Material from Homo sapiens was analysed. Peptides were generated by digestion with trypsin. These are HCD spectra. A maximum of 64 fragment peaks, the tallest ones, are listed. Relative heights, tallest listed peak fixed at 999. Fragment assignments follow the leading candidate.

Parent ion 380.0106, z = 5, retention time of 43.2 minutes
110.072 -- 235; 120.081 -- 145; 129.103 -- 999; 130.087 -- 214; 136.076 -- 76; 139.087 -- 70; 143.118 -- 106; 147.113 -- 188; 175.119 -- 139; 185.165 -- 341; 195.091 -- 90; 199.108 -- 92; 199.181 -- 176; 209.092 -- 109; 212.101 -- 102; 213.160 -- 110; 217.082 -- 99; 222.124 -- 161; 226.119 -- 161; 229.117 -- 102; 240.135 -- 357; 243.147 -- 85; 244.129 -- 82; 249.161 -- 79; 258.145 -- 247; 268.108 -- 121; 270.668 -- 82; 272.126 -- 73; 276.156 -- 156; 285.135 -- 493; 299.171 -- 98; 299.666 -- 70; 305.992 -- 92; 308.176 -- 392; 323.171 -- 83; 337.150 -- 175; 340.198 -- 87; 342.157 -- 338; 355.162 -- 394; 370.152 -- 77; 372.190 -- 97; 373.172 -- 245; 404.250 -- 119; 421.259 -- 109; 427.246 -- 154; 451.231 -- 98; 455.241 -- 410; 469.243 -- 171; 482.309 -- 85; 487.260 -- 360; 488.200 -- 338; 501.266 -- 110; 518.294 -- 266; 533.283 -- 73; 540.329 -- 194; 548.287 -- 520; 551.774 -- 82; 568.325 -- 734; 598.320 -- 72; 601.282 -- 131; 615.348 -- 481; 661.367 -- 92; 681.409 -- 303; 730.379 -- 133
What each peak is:
y1 147.113
y2 276.156
y3 404.250
y4 518.294
y5 615.348
y5^2 308.176
y6 730.379
y6^3 244.129
y9^2 551.774
b4 455.241
b5 568.325
b6 681.409
y1-H2O 129.103
y1-NH3 130.087
y2-H2O 258.145
y4-NH3 501.266
y5-NH3 598.320
y5-H2O^2 299.171
y5-NH3^2 299.666
b2-H2O 243.147
a4 427.246
a5 540.329
internal-PNK 340.198
internal-FHG 342.157
internal-DEK-H2O 355.162
internal-NKE 372.190
internal-DEK 373.172
internal-HGIL 421.259
internal-PNKE 469.243
internal-DEKD 488.200
imm H 110.072
imm F 120.081
Interpretation: IFHGILIDEKDPNKEK, secure, 99%
Modified residues: none; Backbone bonds with an ion: 10 of 15; Measured neutral mass: 1895.017 Da; Order taken from the database: I1-G4, D8-K10